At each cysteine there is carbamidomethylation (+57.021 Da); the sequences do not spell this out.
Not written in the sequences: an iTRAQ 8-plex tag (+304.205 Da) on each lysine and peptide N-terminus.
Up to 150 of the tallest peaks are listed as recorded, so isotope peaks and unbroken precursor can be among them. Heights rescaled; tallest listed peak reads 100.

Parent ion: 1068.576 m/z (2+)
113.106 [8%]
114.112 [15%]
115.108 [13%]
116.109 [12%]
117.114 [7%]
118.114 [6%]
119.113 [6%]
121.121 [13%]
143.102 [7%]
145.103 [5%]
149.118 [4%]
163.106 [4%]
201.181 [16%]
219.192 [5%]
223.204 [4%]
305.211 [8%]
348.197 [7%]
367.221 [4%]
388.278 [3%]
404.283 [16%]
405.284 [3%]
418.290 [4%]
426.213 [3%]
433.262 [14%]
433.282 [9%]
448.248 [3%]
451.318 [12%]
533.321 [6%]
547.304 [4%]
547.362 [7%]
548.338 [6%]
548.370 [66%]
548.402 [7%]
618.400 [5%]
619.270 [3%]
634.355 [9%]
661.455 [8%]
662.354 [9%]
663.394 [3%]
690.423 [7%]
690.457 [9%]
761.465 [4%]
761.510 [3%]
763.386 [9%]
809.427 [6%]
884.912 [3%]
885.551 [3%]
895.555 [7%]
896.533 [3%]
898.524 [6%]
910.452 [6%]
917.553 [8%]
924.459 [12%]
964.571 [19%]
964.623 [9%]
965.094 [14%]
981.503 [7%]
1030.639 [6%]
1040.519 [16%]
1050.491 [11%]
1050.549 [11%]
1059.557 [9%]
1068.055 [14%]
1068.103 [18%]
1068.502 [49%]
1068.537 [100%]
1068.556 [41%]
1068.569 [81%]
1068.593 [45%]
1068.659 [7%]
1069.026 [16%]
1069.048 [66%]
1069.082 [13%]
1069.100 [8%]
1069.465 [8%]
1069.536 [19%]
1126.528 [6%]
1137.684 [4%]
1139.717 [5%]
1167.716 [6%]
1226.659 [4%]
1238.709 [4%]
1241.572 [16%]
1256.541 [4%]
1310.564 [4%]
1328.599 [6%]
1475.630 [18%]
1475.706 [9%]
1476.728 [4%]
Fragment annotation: 548.370 y2, 1068.556 parent²⁺, 1241.572 b9, 114.112 tag reporter, 115.108 tag reporter, 121.121 tag reporter, 116.109 tag reporter, 451.318 y1, 1059.557 parent-H2O²⁺, 634.355 b4, 763.386 b5, 113.106 tag reporter, 661.455 y3, 305.211 intact tag, 895.555 y5, 117.114 tag reporter, 1328.599 b10, 910.452 b6, 1126.528 b8, 118.114 tag reporter, 119.113 tag reporter, 1310.564 b10-H2O, 1226.659 y8, 547.304 b3
Putative IDs: {"QGGSEFSEDSFIPK": 0.99}
Mods: only the fixed ones
Chemical formula: C81[13C]14H146N22[15N]2O31
Calculated mass: 2135.0996 Da
Intensity explained: 27%
Bonds covered: 10 of 13

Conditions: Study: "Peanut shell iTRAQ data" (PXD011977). The sample was sourced from Arachis hypogaea. Recorded for this sample: run type: fraction series; material: shell; extract: high-pH reversed-phase peptide fraction; itraq channels: mixed treatment conditions. Proteins were cut into peptides with trypsin. Tandem mass spectra were obtained on TripleTOF 5600.